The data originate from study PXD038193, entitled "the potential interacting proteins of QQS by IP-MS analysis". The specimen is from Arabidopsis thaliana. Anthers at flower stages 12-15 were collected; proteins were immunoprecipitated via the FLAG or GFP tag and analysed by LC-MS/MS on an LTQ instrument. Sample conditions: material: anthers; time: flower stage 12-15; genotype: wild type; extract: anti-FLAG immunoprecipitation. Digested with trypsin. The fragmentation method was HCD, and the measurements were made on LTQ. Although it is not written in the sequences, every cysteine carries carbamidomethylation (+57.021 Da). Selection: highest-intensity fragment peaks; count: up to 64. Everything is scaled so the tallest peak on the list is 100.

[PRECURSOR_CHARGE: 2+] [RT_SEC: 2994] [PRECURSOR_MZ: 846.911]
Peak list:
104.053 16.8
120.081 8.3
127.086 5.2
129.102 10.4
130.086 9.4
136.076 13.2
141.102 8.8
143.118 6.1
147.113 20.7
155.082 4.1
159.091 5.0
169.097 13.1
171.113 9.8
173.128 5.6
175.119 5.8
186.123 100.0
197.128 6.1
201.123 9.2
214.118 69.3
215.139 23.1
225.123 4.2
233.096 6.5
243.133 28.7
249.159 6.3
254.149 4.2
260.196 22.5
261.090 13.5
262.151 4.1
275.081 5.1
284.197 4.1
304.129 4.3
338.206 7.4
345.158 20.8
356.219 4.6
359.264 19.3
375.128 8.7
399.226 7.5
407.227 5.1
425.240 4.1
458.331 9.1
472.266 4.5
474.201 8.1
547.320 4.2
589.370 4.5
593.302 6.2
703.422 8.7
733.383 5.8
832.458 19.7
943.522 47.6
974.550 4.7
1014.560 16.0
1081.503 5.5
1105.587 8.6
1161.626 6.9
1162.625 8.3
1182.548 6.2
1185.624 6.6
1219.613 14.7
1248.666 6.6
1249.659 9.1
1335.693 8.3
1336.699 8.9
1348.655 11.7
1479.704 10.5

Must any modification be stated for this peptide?
No, none to report.

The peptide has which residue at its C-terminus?
Lysine, symbol K.

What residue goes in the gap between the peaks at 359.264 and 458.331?
It works out to 99.067, which fits valine (V) (residue mass 99.068).

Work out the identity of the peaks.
{"y1 +K": 147.11, "y2 +L": 260.20, "y3 +V": 359.26, "y4 +V": 458.33, "y5 +M": 589.37, "y6 +N": 703.42, "y7 +E": 832.46, "y10 +NCI": 1219.61, "y11 +E": 1348.66, "y12 +M": 1479.70, "b2 +NV": 214.12, "b3 +M": 345.16, "b4 +E": 474.20, "y1-H2O": 129.10, "y1-NH3": 130.09, "a2": 186.12, "int(ME-CO)": 233.10, "int(ME)": 261.09, "int(NC)": 275.08, "immonium M": 104.05}

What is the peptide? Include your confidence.
NVMENCIENMVVLK
Reliability: very high, 99%
Also possible: none found
Probably co-isolated: EILSSFAPLGEATISR [z=2] - y1 175.12, b2 243.13, y2 262.15, b3 356.22, y5 547.32, y7 733.38, y9 943.52, y10 1014.56, y11 1161.63, y13 1335.69